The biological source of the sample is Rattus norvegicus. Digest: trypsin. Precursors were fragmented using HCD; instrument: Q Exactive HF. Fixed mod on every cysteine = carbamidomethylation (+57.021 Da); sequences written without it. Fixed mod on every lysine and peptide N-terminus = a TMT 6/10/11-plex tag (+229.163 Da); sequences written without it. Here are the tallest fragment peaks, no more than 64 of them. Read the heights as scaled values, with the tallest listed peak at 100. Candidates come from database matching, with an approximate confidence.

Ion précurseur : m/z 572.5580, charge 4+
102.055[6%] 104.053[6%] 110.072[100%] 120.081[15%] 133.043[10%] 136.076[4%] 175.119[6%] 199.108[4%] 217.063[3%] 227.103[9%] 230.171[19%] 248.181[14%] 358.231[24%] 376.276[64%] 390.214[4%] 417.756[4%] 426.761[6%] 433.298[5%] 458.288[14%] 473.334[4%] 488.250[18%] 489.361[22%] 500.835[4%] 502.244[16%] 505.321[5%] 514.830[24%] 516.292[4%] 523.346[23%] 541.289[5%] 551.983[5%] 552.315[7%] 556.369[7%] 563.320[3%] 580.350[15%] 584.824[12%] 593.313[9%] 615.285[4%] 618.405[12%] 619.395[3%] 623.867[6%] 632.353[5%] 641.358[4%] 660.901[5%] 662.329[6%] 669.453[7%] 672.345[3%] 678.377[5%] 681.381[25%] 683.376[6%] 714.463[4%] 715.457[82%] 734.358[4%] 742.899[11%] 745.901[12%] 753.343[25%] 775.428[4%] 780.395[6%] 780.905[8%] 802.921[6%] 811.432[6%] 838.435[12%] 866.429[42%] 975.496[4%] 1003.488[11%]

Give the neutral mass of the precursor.
Applying (m/z − 1.00728) × 4 yields 2286.203 Da.

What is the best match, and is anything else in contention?
KAEQLMSDENCFK
Estimated probability: 99%
Alternatives: none

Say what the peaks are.
m/z 376.276: y1
m/z 523.346: y2
m/z 683.376: y3
m/z 458.288: b4²⁺
m/z 514.830: b5²⁺
m/z 580.350: b6²⁺
m/z 623.867: b7²⁺
m/z 681.381: b8²⁺
m/z 745.901: b9²⁺
m/z 802.921: b10²⁺
m/z 780.395: y4-NH3
m/z 102.055: Imm-E
m/z 104.053: Imm-M
m/z 120.081: Imm-F
m/z 133.043: Imm-C(cam)
m/z 230.171: whole tag
Probably mixed in: SFECLHPEIK, 3+, precursor 573.32. Ions: y2 489.361, b3 593.313, y3 618.405, y4 715.457, b4 753.343, b5 866.429, b6 1003.488